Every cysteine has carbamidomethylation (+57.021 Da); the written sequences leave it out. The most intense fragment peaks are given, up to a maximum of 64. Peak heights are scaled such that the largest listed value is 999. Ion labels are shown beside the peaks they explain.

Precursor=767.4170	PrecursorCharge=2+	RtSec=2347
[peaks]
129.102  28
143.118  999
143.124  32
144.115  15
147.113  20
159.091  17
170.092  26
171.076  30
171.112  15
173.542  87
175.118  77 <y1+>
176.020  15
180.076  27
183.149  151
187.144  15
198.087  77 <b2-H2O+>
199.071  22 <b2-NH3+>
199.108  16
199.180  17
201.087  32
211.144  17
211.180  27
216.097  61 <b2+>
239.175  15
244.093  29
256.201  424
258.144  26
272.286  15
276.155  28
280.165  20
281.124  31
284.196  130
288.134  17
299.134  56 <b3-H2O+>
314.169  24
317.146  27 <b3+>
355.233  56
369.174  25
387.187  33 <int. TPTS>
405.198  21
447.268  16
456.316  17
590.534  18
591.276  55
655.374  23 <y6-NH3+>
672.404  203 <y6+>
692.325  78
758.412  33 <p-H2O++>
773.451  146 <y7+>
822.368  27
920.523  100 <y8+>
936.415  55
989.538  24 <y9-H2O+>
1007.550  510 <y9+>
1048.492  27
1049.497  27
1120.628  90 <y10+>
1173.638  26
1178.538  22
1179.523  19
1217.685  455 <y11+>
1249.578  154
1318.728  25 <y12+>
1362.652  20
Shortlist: {"QSTPISFTPTSVLR": "near certain, 99%"}
Matched intensity: 39% | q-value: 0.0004 | Measured neutral mass: 1532.819 Da | Residues the ladder does not order: Q1-S2, P9-L13

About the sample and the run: The digest was prepared with trypsin. Source instrument: Orbitrap Fusion.